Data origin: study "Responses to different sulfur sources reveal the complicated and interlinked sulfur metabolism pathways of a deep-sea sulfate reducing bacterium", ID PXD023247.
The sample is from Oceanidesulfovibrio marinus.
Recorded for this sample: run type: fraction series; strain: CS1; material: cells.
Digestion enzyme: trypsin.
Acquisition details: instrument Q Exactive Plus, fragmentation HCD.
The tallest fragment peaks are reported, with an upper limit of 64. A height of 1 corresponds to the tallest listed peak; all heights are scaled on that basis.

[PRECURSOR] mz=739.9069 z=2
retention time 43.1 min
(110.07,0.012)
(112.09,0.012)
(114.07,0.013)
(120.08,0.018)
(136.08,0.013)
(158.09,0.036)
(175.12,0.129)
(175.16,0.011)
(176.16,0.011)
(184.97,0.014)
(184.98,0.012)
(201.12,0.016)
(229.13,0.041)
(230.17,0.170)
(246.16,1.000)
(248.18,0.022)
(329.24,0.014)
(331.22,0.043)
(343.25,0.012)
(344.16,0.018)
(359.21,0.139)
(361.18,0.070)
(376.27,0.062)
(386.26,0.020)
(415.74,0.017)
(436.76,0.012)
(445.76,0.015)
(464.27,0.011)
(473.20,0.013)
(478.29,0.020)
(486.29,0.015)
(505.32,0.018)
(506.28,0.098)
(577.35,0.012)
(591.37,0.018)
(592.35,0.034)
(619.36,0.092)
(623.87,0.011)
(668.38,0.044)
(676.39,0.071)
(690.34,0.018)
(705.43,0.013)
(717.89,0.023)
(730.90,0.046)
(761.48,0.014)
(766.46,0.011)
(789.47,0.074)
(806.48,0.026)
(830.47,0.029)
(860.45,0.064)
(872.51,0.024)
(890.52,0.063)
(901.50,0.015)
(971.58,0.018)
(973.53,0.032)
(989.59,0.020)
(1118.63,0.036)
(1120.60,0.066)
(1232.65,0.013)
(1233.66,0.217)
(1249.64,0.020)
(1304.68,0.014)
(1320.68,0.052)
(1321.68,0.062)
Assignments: y1 = 175.12; y2 = 246.16; y3 = 361.18; y6 = 690.34; y8 = 860.45; y9 = 973.53; y10 = 1120.60; b1 = 359.21; b2 = 506.28; b3 = 619.36; b4 = 676.39; b5 = 789.47; b6 = 890.52; b7 = 989.59; b8 = 1118.63; b9 = 1233.66; b10 = 1304.68; y1-NH3 = 158.09; y2-NH3 = 229.13; y3-NH3 = 344.16; y4-NH3 = 473.20; b6-H2O = 872.51; b7-H2O = 971.58; a1 = 331.22; a2 = 478.29; a3 = 591.37; a5 = 761.48; precursor-H2O 2+ = 730.90; int. TV = 201.12; immonium R-NH3 = 112.09; immonium F = 120.08; intact tag = 230.17
Leading candidate: (tmt)-EFLGLTVEDAR
Assignment confidence: confident
PTMs: a TMT 6/10/11-plex tag on the N-terminus
Chemical formula: C63[13C]4H108N15[15N]O21
Precursor error: +0.9 ppm
Share of listed intensity explained: 80%
Backbone bonds with an ion: 10 of 10
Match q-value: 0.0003
Taxon: Oceanidesulfovibrio marinus
Order taken from the database: none
Likely interfering peptide: (tmt)-GVPM(ox)ISPTATNVTISEK(tmt), charge 3, m/z 740.42; its peaks: y1 = 376.27; b2 = 386.26; y2 = 505.32; y3 = 592.35; y4 = 705.43; y5 = 806.48; b6 = 830.47